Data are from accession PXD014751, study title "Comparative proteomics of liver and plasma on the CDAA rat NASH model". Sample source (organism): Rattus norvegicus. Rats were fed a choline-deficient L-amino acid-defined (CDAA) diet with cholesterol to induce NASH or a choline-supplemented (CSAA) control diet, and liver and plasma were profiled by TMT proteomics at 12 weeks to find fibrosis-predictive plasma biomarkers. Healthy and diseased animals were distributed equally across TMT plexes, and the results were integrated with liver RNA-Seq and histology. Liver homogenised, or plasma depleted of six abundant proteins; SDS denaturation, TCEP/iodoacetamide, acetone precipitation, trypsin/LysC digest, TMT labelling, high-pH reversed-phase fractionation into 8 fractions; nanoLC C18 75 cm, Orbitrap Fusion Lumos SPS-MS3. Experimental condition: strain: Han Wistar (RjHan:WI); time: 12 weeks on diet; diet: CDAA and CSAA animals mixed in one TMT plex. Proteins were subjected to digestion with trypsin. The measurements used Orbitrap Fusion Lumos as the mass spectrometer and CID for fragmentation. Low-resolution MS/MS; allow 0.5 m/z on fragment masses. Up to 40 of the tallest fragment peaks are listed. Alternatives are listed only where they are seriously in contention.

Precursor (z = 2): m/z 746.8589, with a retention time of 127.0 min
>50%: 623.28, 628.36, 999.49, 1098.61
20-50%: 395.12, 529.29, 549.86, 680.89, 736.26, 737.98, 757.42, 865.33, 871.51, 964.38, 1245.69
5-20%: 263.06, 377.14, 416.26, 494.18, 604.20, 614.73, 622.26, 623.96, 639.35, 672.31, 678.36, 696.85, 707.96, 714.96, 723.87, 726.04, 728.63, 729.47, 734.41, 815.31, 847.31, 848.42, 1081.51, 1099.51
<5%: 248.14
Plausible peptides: {"(tmt)-ADIVENQVM(ox)DN": 0.99}
Modifications: a TMT 6/10/11-plex tag on the N-terminus and oxidation on M9 | Elemental formula: C58[13C]4H102N15[15N]O24S | Monoisotopic mass: 1491.7078 Da | Mass error: -3.1 ppm | Backbone bonds with an ion: 8 of 10 | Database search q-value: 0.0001 | Precursor neutral mass: 1491.703 Da | Termini: one end was not made by the enzyme
Identified fragments: [(1098.61, "b8"), (628.36, "b4"), (999.49, "b7"), (757.42, "b5"), (737.98, "precursor-18^2"), (395.12, "y3"), (865.33, "y7"), (1245.69, "b9"), (529.29, "b3"), (736.26, "y6"), (964.38, "y8"), (871.51, "b6"), (494.18, "y4"), (622.26, "y5"), (729.47, "a5"), (1099.51, "b8+i"), (377.14, "y3-18"), (847.31, "y7-18"), (416.26, "b2"), (604.20, "y5-18"), (1081.51, "b8-17"), (248.14, "y2")]